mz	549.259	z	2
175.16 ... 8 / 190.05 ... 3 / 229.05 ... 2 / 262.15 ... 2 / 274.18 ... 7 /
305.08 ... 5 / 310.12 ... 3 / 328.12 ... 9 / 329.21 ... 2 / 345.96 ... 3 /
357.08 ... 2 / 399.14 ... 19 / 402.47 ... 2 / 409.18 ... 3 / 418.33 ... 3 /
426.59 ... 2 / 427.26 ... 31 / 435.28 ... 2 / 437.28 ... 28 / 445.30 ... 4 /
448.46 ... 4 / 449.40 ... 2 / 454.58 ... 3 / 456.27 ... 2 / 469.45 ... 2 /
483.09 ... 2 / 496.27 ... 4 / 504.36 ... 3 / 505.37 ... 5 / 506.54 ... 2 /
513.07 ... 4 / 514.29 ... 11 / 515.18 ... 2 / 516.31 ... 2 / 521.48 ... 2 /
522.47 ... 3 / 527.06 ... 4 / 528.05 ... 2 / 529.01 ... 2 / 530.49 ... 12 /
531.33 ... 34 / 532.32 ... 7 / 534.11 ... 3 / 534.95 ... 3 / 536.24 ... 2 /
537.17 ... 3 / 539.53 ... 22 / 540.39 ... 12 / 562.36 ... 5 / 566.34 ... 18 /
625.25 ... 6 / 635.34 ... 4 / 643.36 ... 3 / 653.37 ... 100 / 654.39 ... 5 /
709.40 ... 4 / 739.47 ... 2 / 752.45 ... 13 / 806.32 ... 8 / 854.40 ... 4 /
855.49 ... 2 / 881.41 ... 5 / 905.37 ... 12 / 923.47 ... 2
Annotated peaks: 175.16 y1; 274.18 y2; 437.28 y3; 566.34 y4; 653.37 y5; 752.45 y6; 881.41 y7; 445.30 b4; 923.47 b8; 635.34 y5-H2O; 328.12 b3-H2O; 427.26 b4-H2O; 514.29 b5-H2O; 643.36 b6-H2O; 806.32 b7-H2O; 905.37 b8-H2O; 515.18 b5-H2O isotope; 654.39 y5 isotope
Proposed sequence: ESEVSEYVR (prob. 0.99)
Modifications: none
Formula: C46H72N12O19
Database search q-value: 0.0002

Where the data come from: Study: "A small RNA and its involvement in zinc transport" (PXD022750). In terms of species, the sample is from Haloferax volcanii. The study characterises the small RNA s479 of the halophilic archaeon Haloferax volcanii by comparing a s479 deletion strain with the wild type. Triplicate cultures of each strain were split into cytosolic and membrane fractions, and each fraction was analysed by label-free GeLC-MS/MS to find proteins under s479 control. Enzyme: trypsin. Instrument used: LTQ Orbitrap Velos. Fragmentation used: CID. Low-resolution MS/MS; allow 0.5 m/z on fragment masses.